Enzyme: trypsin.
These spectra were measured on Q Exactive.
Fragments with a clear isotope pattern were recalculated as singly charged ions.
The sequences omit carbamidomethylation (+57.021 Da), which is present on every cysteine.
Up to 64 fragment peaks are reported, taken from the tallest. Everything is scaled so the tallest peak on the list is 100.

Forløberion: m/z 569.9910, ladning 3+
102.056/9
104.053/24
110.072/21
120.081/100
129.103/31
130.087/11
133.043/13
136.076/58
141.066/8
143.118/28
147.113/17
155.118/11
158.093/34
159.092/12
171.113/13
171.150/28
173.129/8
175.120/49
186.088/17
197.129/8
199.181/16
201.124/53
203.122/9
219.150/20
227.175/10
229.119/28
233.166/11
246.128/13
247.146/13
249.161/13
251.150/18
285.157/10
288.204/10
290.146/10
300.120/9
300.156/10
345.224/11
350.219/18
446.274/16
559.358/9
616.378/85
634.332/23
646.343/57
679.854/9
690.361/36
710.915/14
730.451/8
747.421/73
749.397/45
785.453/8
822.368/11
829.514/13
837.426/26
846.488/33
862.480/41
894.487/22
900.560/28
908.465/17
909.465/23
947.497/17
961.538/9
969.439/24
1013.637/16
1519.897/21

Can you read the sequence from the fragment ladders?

At charge 3+, a precursor m/z of 569.9910 gives a neutral mass of 1706.951 Da.

Starting from water plus a proton (19.018), the y series reads from the C-terminus:
y1 175.120: +156.102 = R
y2 288.204: +113.084 = L/I
y3 345.224: +57.020 = G
y4 446.274: +101.050 = T
y5 559.358: +113.084 = L/I
y6 616.378: +57.020 = G
y7 747.421: +131.043 = M
y8 846.488: +99.067 = V
Intact peptide (MH+) less the final y ion: 861.47 = an unresolved gap

b ions, from the N-terminus, starting at a proton (1.007):
b2 251.150: +250.143 = a gap (could be H + L/I, in either order)
b3 350.219: +99.069 = V
b? 749.397: +399.178 = an unresolved gap
b? 862.480: +113.083 = L/I

The steps fix [250.143]V[399.178]LVMGLTGLR, where a mass stands for residues that they leave open. Any L could be I.

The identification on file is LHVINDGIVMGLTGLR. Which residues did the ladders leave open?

The gap of 250.143 is LH, calculated 250.143.
The gap of 399.178 is INDG, calculated 399.175.
The peptide's calculated mass is 1706.950 Da.

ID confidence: 99%
Matched peaks: imm M at 104.05, imm H at 110.07, y1-NH3+ at 158.09, y1+ at 175.12, b2+ at 251.15, y2+ at 288.20, y3+ at 345.22, b3+ at 350.22, y4+ at 446.27, y5+ at 559.36, y6+ at 616.38, y7+ at 747.42, b7+ at 749.40, y8+ at 846.49, b8+ at 862.48